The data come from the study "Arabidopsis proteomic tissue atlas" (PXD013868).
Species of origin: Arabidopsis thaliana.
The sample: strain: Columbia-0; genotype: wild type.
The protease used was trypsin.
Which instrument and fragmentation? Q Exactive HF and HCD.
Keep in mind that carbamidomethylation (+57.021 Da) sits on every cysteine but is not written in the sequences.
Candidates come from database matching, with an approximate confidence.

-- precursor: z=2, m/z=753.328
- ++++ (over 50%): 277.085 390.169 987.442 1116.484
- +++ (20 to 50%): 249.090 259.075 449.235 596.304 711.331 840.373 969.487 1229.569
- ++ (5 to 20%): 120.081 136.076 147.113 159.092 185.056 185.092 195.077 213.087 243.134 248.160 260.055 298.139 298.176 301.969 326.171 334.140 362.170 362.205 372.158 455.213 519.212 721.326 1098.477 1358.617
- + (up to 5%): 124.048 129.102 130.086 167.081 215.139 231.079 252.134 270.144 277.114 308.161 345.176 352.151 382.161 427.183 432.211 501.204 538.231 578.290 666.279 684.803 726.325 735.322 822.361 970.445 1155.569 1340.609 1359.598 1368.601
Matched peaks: y1 +K at 147.113 | y2 +T at 248.160 | y3 +N at 362.205 | y4 +S at 449.235 | y5 +F at 596.304 | y6 +D at 711.331 | y7 +E at 840.373 | y8 +F at 987.442 | y9 +E at 1116.484 | y10 +I at 1229.569 | y11 +E at 1358.617 | b2 +M(ox)E at 277.085 | b3 +I at 390.169 | b4 +E at 519.212 | b5 +F at 666.279 | y1-H2O at 129.102 | y1-NH3 at 130.086 | y3-NH3 at 345.176 | y4-NH3 at 432.211 | y5-H2O at 578.290 | y7-H2O at 822.361 | y9-H2O at 1098.477 | y11-H2O at 1340.609 | b2-CH4SO at 213.087 | b2-H2O at 259.075 | b3-CH4SO at 326.171 | b3-H2O at 372.158 | b4-CH4SO at 455.213 | b4-H2O at 501.204 | a2 at 249.090 | prec-CH4SO^2 at 721.326 | internal EI-CO at 215.139 | internal EI at 243.134 | immonium F at 120.081
Candidate: M(ox)EIEFEDFSNTK, almost certain
Modified residues: oxidation on M1
Molecular formula: C65H96N14O25S
Intensity explained: 80%
Bonds covered: 11 of 11
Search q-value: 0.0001
Residues whose order the peaks leave open: none
Further peaks fit a co-eluting peptide: TSYWPVEAEAEPK [z=2] - b3 at 352.151 | b4 at 538.231 | y9 at 969.487 | y10 at 1155.569